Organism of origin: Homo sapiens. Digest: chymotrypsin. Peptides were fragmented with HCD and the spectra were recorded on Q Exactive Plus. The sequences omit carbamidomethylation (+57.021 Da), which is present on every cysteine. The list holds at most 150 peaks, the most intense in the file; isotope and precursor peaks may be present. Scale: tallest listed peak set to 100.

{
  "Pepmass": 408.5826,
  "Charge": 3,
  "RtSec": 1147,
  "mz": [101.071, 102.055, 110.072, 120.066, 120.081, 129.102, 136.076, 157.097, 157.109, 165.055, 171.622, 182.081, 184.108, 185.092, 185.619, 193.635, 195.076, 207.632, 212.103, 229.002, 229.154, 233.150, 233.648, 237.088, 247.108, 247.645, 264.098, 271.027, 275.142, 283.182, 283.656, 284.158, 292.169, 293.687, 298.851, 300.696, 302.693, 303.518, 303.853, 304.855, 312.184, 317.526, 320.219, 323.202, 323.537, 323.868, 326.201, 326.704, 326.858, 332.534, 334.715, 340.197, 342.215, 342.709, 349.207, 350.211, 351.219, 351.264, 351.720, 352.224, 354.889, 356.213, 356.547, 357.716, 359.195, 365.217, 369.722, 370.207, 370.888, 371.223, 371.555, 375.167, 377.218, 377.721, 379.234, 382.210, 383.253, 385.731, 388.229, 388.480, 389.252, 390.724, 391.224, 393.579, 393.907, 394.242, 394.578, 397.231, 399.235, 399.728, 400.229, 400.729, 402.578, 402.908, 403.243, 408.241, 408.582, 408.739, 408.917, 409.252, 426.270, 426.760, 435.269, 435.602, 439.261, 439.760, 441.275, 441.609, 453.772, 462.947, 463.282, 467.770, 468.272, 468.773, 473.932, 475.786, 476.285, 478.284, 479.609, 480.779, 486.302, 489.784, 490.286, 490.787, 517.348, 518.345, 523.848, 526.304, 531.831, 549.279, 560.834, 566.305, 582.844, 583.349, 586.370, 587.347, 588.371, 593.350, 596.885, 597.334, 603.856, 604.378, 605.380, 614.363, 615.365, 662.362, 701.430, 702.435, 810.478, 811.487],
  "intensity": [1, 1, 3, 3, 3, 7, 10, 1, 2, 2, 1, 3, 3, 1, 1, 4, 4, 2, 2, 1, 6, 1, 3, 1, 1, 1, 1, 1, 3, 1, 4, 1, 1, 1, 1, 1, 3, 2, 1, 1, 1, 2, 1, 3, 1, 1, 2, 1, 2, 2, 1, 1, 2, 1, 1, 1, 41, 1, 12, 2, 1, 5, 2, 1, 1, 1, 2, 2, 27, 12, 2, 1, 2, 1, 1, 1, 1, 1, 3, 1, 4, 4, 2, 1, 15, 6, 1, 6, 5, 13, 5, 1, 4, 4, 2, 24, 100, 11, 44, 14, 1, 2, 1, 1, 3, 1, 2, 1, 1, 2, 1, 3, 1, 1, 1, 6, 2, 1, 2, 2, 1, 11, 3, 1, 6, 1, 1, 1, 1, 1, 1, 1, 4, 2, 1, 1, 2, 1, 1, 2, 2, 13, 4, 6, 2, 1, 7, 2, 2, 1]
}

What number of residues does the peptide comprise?
Length: 10 residues.

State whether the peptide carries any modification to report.
Nope.

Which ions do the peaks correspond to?
229.154 is y2, 486.302 is y4, 614.363 is y5, 810.478 is y7, 356.547 is y9+++, 157.109 is b2++, 207.632 is b3++, 369.722 is b6++, 597.334 is y5-NH3, 397.231 is b3-NH3, 247.645 is b4-NH3++, 593.350 is b5-NH3, 439.261 is b7-NH3++, 489.784 is b8-NH3++, 402.578 is parent-H2O+++, 402.908 is parent-NH3+++, 408.582 is parent+++, 101.071 is imm. Q, 403.243 is parent-NH3+++ isotope, 408.917 is parent+++ isotope, 409.252 is parent+++ 2nd isotope, 439.760 is b7-NH3++ isotope, 490.286 is b8-NH3++ isotope, 490.787 is b8-NH3++ 2nd isotope, 615.365 is y5 isotope, 811.487 is y7 isotope

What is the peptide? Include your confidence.
RRTPVQRTPL, probability 99%